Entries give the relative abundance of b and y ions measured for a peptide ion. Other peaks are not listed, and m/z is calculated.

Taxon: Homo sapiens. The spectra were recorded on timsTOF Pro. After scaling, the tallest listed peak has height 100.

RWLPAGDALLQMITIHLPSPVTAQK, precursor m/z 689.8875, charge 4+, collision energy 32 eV
398.709/100 b7++
434.227/92 b8++
456.272/61 b3+
553.325/56 b4+
643.377/93 y6+
702.914/68 y13++
768.434/77 y14++
796.410/62 b7+
827.462/43 y8+
832.464/86 y15++
840.469/70 b15++
867.447/18 b8+
889.006/94 y16++
940.546/39 y9+
980.531/66 b9+
1404.821/96 y13+

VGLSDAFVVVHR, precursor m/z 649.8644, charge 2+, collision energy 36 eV
411.246/100 y3+
510.315/79 y4+
609.383/77 y5+
690.346/74 b7+
756.452/66 y6+
827.489/70 y7+
942.516/62 y8+
1029.548/99 y9+
1199.653/35 y11+